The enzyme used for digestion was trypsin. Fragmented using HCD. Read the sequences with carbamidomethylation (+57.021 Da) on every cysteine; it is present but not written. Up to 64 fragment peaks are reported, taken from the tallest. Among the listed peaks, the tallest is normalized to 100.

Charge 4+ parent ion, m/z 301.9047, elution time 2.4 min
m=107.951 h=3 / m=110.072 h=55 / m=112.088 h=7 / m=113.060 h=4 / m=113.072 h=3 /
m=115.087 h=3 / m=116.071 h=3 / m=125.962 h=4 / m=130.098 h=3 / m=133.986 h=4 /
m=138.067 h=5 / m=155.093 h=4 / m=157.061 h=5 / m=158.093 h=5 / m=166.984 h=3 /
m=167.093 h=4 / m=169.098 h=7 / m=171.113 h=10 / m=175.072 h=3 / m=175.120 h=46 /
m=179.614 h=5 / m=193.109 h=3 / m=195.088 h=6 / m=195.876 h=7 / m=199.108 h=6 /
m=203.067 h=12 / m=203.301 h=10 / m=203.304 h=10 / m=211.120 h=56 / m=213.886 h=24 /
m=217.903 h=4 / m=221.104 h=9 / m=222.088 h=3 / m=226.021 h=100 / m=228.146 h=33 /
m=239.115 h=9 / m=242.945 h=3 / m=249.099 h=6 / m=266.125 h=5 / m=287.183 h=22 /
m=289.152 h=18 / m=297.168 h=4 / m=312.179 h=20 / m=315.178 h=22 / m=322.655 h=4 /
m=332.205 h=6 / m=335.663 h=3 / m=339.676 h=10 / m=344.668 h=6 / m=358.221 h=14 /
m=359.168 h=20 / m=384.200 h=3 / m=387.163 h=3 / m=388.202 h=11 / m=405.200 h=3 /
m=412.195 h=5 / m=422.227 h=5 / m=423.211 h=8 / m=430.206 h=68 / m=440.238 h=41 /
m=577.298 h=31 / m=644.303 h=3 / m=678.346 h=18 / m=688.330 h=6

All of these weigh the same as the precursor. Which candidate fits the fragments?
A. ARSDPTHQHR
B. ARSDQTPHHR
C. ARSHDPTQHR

A, which is ARSDPTHQHR.

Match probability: 99%
Assignments:
175.120 y1
312.179 y2
440.238 y3
577.298 y4
289.152 y4^2+
678.346 y5
339.676 y5^2+
388.202 y6^2+
228.146 b2
315.178 b3
158.093 b3^2+
430.206 b4
422.227 y3-18
423.211 y3-17
211.120 b2-17
297.168 b3-18
412.195 b4-18
287.183 a3
171.113 internal PT-28
175.072 internal SD-28
199.108 internal PT
203.067 internal SD
221.104 internal TH-18
239.115 internal TH
266.125 internal HQ
359.168 internal RSD
110.072 imm(H)
112.088 imm(R-17)